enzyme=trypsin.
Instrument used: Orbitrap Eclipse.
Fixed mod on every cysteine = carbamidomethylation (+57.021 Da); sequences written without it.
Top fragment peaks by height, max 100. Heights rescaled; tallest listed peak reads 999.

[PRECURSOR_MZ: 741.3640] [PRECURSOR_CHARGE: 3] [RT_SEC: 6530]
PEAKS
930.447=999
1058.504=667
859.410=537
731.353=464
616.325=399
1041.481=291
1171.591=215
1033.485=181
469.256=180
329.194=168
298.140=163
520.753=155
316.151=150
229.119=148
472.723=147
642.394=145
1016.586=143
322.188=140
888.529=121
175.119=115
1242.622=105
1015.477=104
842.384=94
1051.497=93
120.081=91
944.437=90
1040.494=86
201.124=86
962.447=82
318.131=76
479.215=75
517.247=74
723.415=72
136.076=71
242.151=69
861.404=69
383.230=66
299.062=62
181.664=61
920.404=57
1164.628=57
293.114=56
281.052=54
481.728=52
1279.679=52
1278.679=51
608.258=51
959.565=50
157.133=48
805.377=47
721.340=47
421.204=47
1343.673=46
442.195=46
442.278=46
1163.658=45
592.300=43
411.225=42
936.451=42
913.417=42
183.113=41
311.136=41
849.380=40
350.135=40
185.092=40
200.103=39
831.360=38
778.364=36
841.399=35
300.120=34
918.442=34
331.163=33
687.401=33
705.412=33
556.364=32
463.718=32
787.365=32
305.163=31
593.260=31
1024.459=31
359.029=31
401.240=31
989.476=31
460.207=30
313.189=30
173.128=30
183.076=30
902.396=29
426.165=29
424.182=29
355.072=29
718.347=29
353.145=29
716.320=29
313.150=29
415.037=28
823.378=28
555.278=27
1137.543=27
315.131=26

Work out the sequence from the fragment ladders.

The 3+ precursor ion, m/z 741.3640, has neutral mass 2221.070 Da.

y ions: C-terminus first, starting mass water plus a proton (19.018):
y1 175.119: +156.101 = R
y2 322.188: +147.069 = F
y3 469.256: +147.068 = F
y4 616.325: +147.069 = F
y5 731.353: +115.028 = D
y6 859.410: +128.057 = Q
y7 930.447: +71.037 = A
y8 1058.504: +128.057 = Q
y9 1171.591: +113.087 = L/I
y10 1242.622: +71.031 = A
y11 1343.673: +101.051 = T
Interval from the last y ion to the full peptide (MH+): 878.40 = an unread stretch

b ladder from the N-terminus, baseline proton = 1.007:
b2 229.119: +228.112 = possibly D + L/I, or E + V, or M + P
b3 316.151: +87.032 = S
b5 592.300: +276.149 = possibly L/I + Y
b6 721.340: +129.040 = E
b7 778.364: +57.024 = G
b(n) 1051.497: +273.133 = possibly C(+57.02) + L/I

The complement of y 1343.673 lies 101.05 from b 778.364: T

So far the sequence reads [gap 228.112]S[gap 276.149]EGTTALQAQDFFFR, with masses in place of the unread parts. Read L as L or I.

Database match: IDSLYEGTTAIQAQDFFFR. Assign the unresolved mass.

228.112 Da is ID, whose residues add up to 228.111.
276.149 Da is LY, whose residues add up to 276.147.
Total: 2221.069 Da calculated, 2221.070 Da from the precursor.

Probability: 99%
Marked peaks:
m/z 120.08: immonium F
m/z 136.08: immonium Y
m/z 175.12: y1
m/z 200.10: internal QA
m/z 201.12: a2
m/z 229.12: b2
m/z 242.15: internal IQ
m/z 293.11: internal YE
m/z 298.14: b3-18
m/z 305.16: y2-17
m/z 313.19: internal AIQ
m/z 315.13: internal AQD
m/z 316.15: b3
m/z 322.19: y2
m/z 331.16: internal GTTA
m/z 350.14: internal YEG
m/z 411.23: b4-18
m/z 421.20: y6-18(2+)
m/z 469.26: y3
m/z 479.22: internal DSLY
m/z 520.75: y8-18(2+)
m/z 592.30: b5
m/z 616.33: y4
m/z 721.34: b6
m/z 731.35: y5
m/z 778.36: b7
m/z 841.40: y6-18
m/z 842.38: y6-17
m/z 859.41: y6
m/z 861.40: b8-18
m/z 913.42: y7-17
m/z 930.45: y7
m/z 962.45: b9-18
m/z 1033.49: b10-18
m/z 1040.49: y8-18
m/z 1041.48: y8-17
m/z 1051.50: b10
m/z 1058.50: y8
m/z 1171.59: y9
m/z 1242.62: y10
m/z 1343.67: y11